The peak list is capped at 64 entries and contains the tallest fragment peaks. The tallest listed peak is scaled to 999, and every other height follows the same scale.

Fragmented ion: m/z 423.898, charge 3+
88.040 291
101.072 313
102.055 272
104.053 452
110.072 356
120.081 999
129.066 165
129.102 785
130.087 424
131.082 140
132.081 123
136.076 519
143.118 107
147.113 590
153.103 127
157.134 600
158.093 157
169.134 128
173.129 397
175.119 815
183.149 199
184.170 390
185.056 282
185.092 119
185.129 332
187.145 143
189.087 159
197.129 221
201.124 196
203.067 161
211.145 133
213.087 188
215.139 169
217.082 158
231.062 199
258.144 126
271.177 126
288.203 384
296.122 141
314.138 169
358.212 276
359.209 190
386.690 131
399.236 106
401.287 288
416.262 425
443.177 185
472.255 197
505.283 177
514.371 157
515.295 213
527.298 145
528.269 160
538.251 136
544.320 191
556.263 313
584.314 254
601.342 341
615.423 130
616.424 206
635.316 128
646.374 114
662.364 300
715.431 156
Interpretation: LPDTELGQQIR
ID confidence: confident
Mods: none
Share of listed intensity explained: 30%
Bond coverage: 7 of 10
Protein: Eukaryotic translation initiation factor 5A-2 (iff-2, Q20751)
Species: Caenorhabditis elegans
Neutral mass: 1268.672 Da
Order taken from the database: L1-P2, D3-E5
Assigned peaks: 88.040 (imm D); 101.072 (imm Q); 102.055 (imm E); 158.093 (y1-NH3); 175.119 (y1); 183.149 (a2); 211.145 (b2); 271.177 (y2-NH3); 288.203 (y2); 399.236 (y3-NH3); 416.262 (y3); 443.177 (internal PDTE); 527.298 (y4-NH3); 528.269 (a5); 538.251 (b5-H2O); 544.320 (y4); 556.263 (b5); 584.314 (y5-NH3); 601.342 (y5)

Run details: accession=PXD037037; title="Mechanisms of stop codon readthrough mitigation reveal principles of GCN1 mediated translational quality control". Species in the dataset: Caenorhabditis elegans and Homo sapiens. Enzyme: trypsin. Run on Q Exactive HF, fragmented with HCD.